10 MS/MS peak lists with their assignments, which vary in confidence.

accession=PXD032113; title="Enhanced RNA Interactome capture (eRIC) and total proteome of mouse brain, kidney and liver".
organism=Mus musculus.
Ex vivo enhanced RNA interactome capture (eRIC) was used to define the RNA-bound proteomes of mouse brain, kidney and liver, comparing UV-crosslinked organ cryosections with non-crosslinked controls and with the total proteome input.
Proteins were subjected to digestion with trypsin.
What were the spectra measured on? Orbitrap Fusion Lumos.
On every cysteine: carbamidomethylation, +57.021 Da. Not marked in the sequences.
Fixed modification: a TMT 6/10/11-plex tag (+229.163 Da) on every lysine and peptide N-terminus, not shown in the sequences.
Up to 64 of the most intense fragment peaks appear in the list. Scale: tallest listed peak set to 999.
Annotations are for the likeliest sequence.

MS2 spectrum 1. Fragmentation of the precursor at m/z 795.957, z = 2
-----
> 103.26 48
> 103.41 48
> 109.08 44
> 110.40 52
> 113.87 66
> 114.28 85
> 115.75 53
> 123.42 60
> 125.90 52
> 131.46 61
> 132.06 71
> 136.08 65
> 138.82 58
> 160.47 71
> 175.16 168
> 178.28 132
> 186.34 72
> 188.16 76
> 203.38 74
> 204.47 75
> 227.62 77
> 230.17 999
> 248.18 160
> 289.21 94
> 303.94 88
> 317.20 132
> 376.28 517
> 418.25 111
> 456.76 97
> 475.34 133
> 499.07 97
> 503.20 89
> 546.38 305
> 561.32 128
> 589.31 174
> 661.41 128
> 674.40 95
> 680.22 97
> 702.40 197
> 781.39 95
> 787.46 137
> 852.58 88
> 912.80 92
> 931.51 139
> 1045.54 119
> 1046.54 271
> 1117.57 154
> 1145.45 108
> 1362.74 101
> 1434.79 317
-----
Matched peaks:
376.28	y(1)+
475.34	y(2)+
546.38	y(3)+
661.41	y(4)+
317.20	b(1)+
418.25	b(2)+
589.31	b(4)+
702.40	b(5)+
1045.54	b(8)+
289.21	a(1)+
561.32	a(4)+
674.40	a(5)+
230.17	intact tag
Proposed peptides:
* STGNLLDDAVK - 98%
Theoretical neutral mass: 1589.9030 Da
Backbone bonds with an ion: 8 of 10
Order not shown by the fragments: G3-N4, L6-D7

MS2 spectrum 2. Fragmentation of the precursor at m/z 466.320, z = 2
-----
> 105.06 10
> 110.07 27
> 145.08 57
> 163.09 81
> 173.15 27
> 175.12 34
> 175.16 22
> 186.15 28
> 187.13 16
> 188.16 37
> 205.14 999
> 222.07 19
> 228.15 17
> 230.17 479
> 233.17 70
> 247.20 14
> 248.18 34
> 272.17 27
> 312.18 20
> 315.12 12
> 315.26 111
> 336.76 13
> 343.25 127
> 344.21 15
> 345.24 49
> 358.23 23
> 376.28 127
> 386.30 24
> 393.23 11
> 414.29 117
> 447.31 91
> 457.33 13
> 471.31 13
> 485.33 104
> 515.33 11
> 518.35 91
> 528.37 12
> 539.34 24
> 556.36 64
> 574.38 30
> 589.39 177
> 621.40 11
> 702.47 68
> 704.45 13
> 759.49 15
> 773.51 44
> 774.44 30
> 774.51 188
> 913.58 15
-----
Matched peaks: none made
Proposed peptides: not identified

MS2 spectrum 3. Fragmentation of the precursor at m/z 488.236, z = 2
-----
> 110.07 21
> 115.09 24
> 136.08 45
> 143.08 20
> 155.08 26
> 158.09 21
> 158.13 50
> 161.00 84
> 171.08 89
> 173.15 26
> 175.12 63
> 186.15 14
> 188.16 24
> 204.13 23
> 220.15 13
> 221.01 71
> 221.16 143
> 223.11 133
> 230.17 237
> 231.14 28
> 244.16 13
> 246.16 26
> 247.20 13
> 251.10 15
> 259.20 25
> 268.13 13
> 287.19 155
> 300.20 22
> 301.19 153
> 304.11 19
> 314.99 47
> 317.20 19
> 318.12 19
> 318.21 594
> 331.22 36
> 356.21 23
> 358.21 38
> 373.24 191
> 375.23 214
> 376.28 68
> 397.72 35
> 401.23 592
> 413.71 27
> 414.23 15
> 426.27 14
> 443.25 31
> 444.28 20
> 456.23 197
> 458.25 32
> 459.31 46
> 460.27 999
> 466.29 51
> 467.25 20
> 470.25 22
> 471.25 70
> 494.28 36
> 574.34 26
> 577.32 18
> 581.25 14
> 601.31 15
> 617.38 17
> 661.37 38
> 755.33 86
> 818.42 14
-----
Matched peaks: none made
Proposed peptides: no confident match

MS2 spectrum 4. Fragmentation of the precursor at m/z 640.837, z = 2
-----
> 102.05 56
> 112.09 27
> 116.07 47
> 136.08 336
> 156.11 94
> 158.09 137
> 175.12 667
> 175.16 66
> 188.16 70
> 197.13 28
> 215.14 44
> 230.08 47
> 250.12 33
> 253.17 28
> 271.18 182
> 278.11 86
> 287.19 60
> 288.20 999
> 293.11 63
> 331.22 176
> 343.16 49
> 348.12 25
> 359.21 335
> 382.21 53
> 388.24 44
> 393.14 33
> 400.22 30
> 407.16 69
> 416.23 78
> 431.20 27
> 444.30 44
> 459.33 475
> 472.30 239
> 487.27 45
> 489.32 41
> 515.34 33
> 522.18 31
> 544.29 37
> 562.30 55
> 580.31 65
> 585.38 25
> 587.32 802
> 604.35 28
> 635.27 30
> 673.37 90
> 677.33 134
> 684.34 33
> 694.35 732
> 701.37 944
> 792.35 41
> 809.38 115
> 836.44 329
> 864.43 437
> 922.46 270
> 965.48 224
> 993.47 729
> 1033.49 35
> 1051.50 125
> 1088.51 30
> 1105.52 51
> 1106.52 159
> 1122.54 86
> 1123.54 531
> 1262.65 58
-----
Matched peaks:
175.12	y(1)+
288.20	y(2)+
694.35	y(5)+
809.38	y(6)+
922.46	y(7)+
359.21	b(1)+
472.30	b(2)+
587.32	b(3)+
993.47	b(6)+
158.09	y(1)-NH3+
271.18	y(2)-NH3+
677.33	y(5)-NH3+
792.35	y(6)-NH3+
331.22	a(1)+
444.30	a(2)+
965.48	a(6)+
407.16	DYQ internal
522.18	DYQD internal
102.05	imm. E
112.09	imm. R-NH3
136.08	imm. Y
Proposed peptides:
* EIDYQDLR - 60%

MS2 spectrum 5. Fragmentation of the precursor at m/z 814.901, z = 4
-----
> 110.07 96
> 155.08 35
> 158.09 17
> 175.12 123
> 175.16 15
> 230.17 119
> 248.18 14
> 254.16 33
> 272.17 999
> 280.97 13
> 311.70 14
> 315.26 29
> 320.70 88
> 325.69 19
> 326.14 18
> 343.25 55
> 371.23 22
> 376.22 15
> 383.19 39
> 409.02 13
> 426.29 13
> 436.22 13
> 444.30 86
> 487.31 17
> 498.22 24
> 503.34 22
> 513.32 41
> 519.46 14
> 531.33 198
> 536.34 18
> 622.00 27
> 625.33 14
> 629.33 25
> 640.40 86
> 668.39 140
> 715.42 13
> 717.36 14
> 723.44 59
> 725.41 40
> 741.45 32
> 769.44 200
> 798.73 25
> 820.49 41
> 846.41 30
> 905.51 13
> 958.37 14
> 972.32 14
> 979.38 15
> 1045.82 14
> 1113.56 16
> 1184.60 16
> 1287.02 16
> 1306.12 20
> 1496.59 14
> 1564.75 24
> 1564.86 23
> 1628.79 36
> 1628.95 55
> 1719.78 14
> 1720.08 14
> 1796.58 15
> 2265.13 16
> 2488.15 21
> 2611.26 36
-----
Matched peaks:
175.12	y(1)+
272.17	y(2)+
629.33	y(5)+
2488.15	y(20)+
343.25	b(1)+
444.30	b(2)+
531.33	b(3)+
668.39	b(4)+
769.44	b(5)+
158.09	y(1)-NH3+
254.16	y(2)-H2O+
426.29	b(2)-H2O+
513.32	b(3)-H2O+
325.69	b(4)-H2O++
376.22	b(5)-H2O++
905.51	b(7)-H2O+
2265.13	b(17)-H2O+
2611.26	b(20)-NH3+
1306.12	b(20)-NH3++
315.26	a(1)+
503.34	a(3)+
640.40	a(4)+
741.45	a(5)+
1628.79	precursor++
155.08	PG internal
326.14	TSH internal
383.19	PGLD internal
487.31	EK internal
498.22	PGLDD internal
717.36	DDEK internal
110.07	imm. H
230.17	intact tag
Proposed peptides:
* LTSHTPGLDDEKEASENETDIEDPR - 90%
Theoretical neutral mass: 3255.5785 Da
Backbone bonds with an ion: 8 of 24
Order not shown by the fragments: P6-D20, I21-D23

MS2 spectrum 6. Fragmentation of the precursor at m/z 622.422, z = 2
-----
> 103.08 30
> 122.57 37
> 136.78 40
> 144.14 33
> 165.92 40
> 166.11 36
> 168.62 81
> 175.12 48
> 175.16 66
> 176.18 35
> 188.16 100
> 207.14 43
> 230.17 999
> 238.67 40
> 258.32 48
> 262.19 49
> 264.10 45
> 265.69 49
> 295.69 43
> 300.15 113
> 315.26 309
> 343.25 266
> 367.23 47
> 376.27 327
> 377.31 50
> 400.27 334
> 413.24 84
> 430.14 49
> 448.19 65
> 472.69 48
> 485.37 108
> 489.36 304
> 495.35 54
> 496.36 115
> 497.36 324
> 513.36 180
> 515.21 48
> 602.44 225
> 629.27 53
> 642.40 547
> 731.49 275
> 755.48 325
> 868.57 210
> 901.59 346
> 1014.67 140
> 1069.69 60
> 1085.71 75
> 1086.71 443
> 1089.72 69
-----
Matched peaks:
376.27	y(1)+
489.36	y(2)+
602.44	y(3)+
731.49	y(4)+
901.59	y(6)+
343.25	b(1)+
400.27	b(2)+
513.36	b(3)+
642.40	b(4)+
755.48	b(5)+
868.57	b(6)+
315.26	a(1)+
485.37	a(3)+
300.15	GIE internal
413.24	GIEI internal
230.17	intact tag
Proposed peptides:
* IGIEIIK - 80%

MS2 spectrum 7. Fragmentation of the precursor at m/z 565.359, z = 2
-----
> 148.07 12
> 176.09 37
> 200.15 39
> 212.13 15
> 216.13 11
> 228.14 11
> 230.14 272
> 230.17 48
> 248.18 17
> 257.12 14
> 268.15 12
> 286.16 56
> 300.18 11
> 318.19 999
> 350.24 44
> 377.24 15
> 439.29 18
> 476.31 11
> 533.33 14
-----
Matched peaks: none made
Proposed peptides: unassigned

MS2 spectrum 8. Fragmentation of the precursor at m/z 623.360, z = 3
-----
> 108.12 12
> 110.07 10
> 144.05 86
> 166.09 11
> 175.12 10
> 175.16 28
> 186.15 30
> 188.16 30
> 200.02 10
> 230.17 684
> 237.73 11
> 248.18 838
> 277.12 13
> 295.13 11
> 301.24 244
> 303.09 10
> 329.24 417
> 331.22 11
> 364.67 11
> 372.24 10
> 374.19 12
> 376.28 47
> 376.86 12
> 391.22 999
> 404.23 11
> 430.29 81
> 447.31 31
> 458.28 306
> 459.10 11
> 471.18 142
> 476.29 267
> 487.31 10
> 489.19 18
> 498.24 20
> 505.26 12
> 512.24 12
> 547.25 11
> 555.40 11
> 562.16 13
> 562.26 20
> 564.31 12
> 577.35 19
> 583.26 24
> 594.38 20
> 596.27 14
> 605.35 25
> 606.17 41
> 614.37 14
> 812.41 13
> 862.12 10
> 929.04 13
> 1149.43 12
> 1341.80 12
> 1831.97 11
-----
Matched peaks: none made
Proposed peptides: unknown

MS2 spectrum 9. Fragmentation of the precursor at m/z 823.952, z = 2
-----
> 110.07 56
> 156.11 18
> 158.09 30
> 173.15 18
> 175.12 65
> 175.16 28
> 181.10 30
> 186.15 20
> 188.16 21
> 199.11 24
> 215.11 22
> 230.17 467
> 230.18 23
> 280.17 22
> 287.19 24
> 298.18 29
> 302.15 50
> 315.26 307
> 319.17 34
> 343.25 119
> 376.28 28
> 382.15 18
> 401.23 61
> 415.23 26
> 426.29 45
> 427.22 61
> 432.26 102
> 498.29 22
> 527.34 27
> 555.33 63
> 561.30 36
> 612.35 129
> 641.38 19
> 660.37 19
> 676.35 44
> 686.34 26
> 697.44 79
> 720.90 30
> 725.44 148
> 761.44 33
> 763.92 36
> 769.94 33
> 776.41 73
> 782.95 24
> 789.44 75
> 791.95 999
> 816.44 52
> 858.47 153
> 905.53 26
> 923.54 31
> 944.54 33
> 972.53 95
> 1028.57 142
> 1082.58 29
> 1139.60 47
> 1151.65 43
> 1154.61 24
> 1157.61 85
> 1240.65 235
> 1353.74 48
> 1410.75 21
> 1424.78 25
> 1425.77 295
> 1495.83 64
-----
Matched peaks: none made
Proposed peptides: unidentified

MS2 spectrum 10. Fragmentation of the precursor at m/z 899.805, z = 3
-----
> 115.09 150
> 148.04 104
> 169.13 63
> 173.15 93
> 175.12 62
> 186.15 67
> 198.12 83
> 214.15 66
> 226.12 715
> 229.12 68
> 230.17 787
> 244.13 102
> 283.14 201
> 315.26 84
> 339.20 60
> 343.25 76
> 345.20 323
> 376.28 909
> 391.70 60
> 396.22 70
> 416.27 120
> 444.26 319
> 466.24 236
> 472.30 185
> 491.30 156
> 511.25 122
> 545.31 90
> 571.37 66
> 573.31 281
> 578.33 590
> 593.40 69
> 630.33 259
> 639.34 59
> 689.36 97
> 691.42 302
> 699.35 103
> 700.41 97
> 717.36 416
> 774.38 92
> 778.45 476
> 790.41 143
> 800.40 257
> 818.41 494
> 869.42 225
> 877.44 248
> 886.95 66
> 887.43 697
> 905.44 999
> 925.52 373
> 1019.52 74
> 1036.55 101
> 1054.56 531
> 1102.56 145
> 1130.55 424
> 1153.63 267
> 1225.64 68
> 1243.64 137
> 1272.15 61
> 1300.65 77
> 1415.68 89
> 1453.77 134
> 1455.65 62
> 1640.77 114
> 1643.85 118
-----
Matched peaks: none made
Proposed peptides: unassigned